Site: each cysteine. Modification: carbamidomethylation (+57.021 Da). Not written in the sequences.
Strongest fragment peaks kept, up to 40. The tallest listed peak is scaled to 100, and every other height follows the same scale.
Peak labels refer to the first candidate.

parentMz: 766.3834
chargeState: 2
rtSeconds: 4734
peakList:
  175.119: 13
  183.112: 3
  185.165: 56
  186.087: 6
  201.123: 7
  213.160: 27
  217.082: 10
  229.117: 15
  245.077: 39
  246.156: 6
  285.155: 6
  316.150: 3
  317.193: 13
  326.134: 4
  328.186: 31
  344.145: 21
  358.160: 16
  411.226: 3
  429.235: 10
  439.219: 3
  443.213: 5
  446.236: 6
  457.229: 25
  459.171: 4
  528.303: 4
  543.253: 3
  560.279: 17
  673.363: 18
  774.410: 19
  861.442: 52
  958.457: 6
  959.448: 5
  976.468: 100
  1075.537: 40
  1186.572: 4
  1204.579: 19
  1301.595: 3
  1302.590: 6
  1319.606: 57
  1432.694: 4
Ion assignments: y1 +R at 175.119 | y2 +A at 246.156 | y3 +A at 317.193 | y4 +E at 446.236 | y5 +N at 560.279 | y6 +L at 673.363 | y7 +T at 774.410 | y8 +S at 861.442 | y9 +D at 976.468 | y10 +V at 1075.537 | y11 +E at 1204.579 | y12 +D at 1319.606 | y13 +L at 1432.694 | b2 +VL at 213.160 | b3 +D at 328.186 | b4 +E at 457.229 | y5-NH3 at 543.253 | y9-H2O at 958.457 | y9-NH3 at 959.448 | y11-H2O at 1186.572 | y12-H2O at 1301.595 | y12-NH3 at 1302.590 | b4-H2O at 439.219 | a2 at 185.165 | a4 at 429.235 | int(LD-CO) at 201.123 | int(DE-CO) at 217.082 | int(LD) at 229.117 | int(DE) at 245.077 | int(DEV-H2O) at 326.134 | int(DEV) at 344.145 | int(LDE) at 358.160 | int(DEVD) at 459.171
Best hit: VLDEVDSTLNEAAR
Confidence in the match: 99%
Mods: none
Precursor error: -0.2 ppm
Intensity explained: 96%
Protein: biotin--[biotin carboxyl-carrier protein] ligase (SPO2762, Q5LPT7)
Measured neutral mass: 1530.752 Da
Order not fixed by the main ion series: none

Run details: Species in the dataset: Alteromonas macleodii and Ruegeria pomeroyi DSS-3. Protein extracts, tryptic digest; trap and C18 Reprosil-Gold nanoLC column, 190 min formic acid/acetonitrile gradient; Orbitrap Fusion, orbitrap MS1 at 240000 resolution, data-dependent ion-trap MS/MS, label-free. The sample: strain: DSS-3; material: cells; medium: glucose + acetate. The sample was digested using trypsin. Which instrument? Orbitrap Fusion.